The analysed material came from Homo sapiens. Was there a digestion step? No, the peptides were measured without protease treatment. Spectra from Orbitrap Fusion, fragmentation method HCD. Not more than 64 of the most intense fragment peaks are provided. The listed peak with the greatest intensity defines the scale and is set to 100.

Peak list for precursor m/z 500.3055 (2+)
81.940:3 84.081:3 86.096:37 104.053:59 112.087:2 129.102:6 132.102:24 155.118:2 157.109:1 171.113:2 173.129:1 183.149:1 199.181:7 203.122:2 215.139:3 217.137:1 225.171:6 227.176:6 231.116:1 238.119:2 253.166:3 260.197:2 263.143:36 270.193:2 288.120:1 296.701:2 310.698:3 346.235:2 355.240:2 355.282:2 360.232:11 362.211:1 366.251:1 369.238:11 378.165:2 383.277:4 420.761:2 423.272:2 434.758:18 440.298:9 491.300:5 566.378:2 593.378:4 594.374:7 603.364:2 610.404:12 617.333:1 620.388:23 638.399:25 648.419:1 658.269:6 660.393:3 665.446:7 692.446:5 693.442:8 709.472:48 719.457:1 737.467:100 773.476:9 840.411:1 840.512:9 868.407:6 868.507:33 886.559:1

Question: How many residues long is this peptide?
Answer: Its length is 9 residues.

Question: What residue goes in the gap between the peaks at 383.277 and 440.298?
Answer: They sit 57.021 apart, and that matches glycine (G) (residue mass 57.021).

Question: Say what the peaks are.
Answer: y1 +L (132.10); y2 +M (263.14); y3 +V (362.21); y6 +GPT (617.33); b2 +RL (270.19); b3 +L (383.28); b4 +G (440.30); b6 +PT (638.40); b7 +V (737.47); b7^2 (369.24); b8 +M (868.51); b8^2 (434.76); b2-17 (253.17); b3-17 (366.25); b4-17 (423.27); b6-18 (620.39); b6-18^2 (310.70); b7-18 (719.46); b7-18^2 (360.23); a3 (355.28); a6 (610.40); a7 (709.47); a8 (840.51); parent-18^2 (491.30); internal-LG (171.11); internal-LL-28 (199.18); internal-VM-28 (203.12); internal-LL (227.18); internal-VM (231.12); immonium L/I (86.10); immonium M (104.05); immonium R-17 (112.09)

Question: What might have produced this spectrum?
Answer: RLLGPTVML
Reliability: very high, 99%

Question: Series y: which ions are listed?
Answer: y1, y2, y3 and y6.

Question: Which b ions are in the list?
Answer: b2, b3, b4, b6, b7 and b8.

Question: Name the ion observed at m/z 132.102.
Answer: Ion: y1. m/z: 132.102. Corresponds to the last residue (L), charge 1+.